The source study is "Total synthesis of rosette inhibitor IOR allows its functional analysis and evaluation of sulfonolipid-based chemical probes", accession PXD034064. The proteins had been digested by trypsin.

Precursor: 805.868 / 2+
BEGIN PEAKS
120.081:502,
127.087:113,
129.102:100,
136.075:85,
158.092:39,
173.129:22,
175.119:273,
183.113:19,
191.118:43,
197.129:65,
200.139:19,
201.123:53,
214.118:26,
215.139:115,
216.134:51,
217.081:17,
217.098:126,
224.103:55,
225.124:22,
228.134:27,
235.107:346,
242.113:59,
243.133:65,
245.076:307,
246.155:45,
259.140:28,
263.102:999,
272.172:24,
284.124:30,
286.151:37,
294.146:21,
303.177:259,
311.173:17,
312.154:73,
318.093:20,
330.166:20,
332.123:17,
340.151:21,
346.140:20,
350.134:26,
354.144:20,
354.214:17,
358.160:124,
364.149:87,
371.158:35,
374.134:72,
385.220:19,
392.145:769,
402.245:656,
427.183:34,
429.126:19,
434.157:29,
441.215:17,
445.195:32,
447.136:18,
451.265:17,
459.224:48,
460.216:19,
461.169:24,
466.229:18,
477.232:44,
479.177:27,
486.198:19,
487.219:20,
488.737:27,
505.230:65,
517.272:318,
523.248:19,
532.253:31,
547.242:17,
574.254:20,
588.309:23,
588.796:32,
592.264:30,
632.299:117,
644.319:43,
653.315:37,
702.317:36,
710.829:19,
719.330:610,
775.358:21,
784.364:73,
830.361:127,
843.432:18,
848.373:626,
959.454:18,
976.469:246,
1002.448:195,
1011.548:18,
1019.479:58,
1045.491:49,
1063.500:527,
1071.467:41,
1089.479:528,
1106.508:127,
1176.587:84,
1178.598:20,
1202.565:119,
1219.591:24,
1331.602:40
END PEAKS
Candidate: FDELSK(carb)ESDDVGAR (fairly confident, 90%)
Modified residues: carbamylation on K6; Formula: C66H103N19O28; Monoisotopic mass: 1609.7220 Da; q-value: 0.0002; Protein: protein-tyrosine-phosphatase (PTSG_00947, F2TXY6); Stretches of unproven order: F1-D2
Interpreted peaks:
| m/z | ion |
|---|---|
| 120.081 | imm(F) |
| 158.092 | y1-NH3 |
| 173.129 | internal-LS-CO |
| 175.119 | y1 |
| 183.113 | internal-LS-H2O |
| 201.123 | internal-LS |
| 215.139 | internal-EL-CO |
| 217.081 | internal-ES |
| 225.124 | internal-EL-H2O |
| 228.134 | internal-VGA |
| 235.107 | a2 |
| 243.133 | internal-EL |
| 245.076 | internal-DE |
| 246.155 | y2 |
| 259.140 | internal-SK(carb) |
| 263.102 | b2 |
| 286.151 | y3-NH3 |
| 303.177 | y3 |
| 312.154 | internal-ELS-H2O |
| 318.093 | internal-SDD |
| 330.166 | internal-ELS |
| 340.151 | internal-DEL-H2O |
| 358.160 | internal-DEL |
| 364.149 | a3 |
| 374.134 | b3-H2O |
| 385.220 | y4-NH3 |
| 392.145 | b3 |
| 402.245 | y4 |
| 445.195 | internal-DELS |
| 447.136 | internal-ESDD |
| 477.232 | a4 |
| 487.219 | b4-H2O |
| 505.230 | b4 |
| 517.272 | y5 |
| 574.254 | b5-H2O |
| 592.264 | b5 |
| 632.299 | y6 |
| 719.330 | y7 |
| 830.361 | y8-H2O |
| 848.373 | y8 |
| 1002.448 | y9-NH3 |
| 1019.479 | y9 |
| 1089.479 | y10-NH3 |
| 1106.508 | y10 |
| 1202.565 | y11-NH3 |
| 1219.591 | y11 |
| 1331.602 | y12-NH3 |